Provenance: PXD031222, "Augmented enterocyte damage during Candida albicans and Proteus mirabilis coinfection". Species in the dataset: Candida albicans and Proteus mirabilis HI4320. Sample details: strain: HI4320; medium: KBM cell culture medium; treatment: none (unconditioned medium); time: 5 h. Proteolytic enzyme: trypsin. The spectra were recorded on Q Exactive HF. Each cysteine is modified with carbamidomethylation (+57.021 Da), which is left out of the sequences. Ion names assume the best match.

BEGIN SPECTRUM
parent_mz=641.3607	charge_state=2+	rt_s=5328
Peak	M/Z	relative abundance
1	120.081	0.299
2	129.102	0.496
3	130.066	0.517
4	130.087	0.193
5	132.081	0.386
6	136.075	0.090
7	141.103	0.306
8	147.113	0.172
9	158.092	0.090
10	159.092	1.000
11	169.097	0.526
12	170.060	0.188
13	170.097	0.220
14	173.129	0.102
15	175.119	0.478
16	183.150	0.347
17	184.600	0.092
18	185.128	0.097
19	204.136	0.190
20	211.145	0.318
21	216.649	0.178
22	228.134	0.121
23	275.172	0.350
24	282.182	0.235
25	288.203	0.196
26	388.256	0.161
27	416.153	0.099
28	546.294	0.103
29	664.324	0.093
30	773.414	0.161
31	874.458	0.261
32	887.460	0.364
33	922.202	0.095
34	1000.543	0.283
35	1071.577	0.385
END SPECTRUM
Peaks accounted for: y1-NH3 at 158.09, y1 at 175.12, a2 at 183.15, b2 at 211.15, b3 at 282.18, y2 at 288.20, y4 at 546.29, y6 at 773.41, y7 at 887.46, y8 at 1000.54, y9 at 1071.58
Ranking:
1) LPALNNIEEIR, probability 0.99
Elemental formula: C56H96N16O18
Precursor error: -1.6 ppm
Share of listed intensity explained: 32%
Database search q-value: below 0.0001
Source protein: Elongation factor 4 (lepA, B4F049)
Position in protein: 390-400
Species: Proteus mirabilis